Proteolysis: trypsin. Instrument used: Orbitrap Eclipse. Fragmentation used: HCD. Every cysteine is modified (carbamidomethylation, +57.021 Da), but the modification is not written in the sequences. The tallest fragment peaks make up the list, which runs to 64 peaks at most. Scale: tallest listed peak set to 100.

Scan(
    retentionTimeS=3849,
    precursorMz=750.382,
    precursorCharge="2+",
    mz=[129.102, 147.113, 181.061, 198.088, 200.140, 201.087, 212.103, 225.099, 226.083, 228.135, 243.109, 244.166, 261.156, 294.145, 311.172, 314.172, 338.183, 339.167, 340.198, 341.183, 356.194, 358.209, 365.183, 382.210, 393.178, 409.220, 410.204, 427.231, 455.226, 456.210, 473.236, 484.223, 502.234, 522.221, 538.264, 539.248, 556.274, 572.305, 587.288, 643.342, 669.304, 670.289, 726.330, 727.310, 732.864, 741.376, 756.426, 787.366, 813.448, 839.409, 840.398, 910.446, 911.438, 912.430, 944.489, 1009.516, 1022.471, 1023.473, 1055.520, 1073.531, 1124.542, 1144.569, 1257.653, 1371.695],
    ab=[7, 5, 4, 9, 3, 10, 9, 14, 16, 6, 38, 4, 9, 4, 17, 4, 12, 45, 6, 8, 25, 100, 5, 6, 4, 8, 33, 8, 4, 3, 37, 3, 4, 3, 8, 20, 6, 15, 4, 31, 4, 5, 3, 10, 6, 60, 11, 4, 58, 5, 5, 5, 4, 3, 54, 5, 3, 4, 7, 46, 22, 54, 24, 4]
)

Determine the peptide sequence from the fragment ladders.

The precursor appears at m/z 750.382 with charge 2+; its neutral mass is 1498.749 Da.

With water plus a proton (19.018) as the starting point, the y ladder from the C-terminus reads:
y1 147.113: +128.095 = K
y2 261.156: +114.043 = N
y3 358.209: +97.053 = P
y4 473.236: +115.027 = D
y5 572.305: +99.069 = V
y6 643.342: +71.037 = A
y7 756.426: +113.084 = L/I
y8 813.448: +57.022 = G
y9 944.489: +131.041 = M
y10 1073.531: +129.042 = E
y11 1144.569: +71.038 = A
y12 1257.653: +113.084 = L/I
y13 1371.695: +114.042 = N
MH+ exceeds the last y ion by 128.06, corresponding to Q

Series: b; read from: N-terminus; start: a proton (1.007):
b2 243.109: +242.102 = a gap (could be N + Q, in either order)
b3 356.194: +113.085 = L/I
b4 427.231: +71.037 = A
b5 556.274: +129.043 = E

The sequence assigned to this spectrum is QNLAEMGLAVDPNK, and its computed mass is 1498.745 Da. The masses do not tell L from I, so that choice is not read from the ladders.

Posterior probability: 99%
Fragment annotation: 129.102 is y1-H2O+, 147.113 is y1+, 200.140 is int NL-CO, 201.087 is int AE, 212.103 is int PN, 225.099 is b2-H2O+, 226.083 is b2-NH3+, 228.135 is int NL, 243.109 is b2+, 261.156 is y2+, 314.172 is int LAE, 338.183 is b3-H2O+, 339.167 is b3-NH3+, 340.198 is y3-H2O+, 341.183 is y3-NH3+, 356.194 is b3+, 358.209 is y3+, 409.220 is b4-H2O+, 410.204 is b4-NH3+, 427.231 is b4+, 455.226 is y4-H2O+, 456.210 is y4-NH3+, 473.236 is y4+, 538.264 is b5-H2O+, 539.248 is b5-NH3+, 556.274 is b5+, 572.305 is y5+, 643.342 is y6+, 669.304 is b6-H2O+, 670.289 is b6-NH3+, 726.330 is b7-H2O+, 727.310 is b7-NH3+, 741.376 is p-H2O++, 756.426 is y7+, 813.448 is y8+, 839.409 is b8-H2O+, 840.398 is b8-NH3+, 910.446 is b9-H2O+, 911.438 is b9-NH3+, 944.489 is y9+, 1009.516 is b10-H2O+, 1055.520 is y10-H2O+, 1073.531 is y10+, 1124.542 is b11-H2O+, 1144.569 is y11+, 1257.653 is y12+, 1371.695 is y13+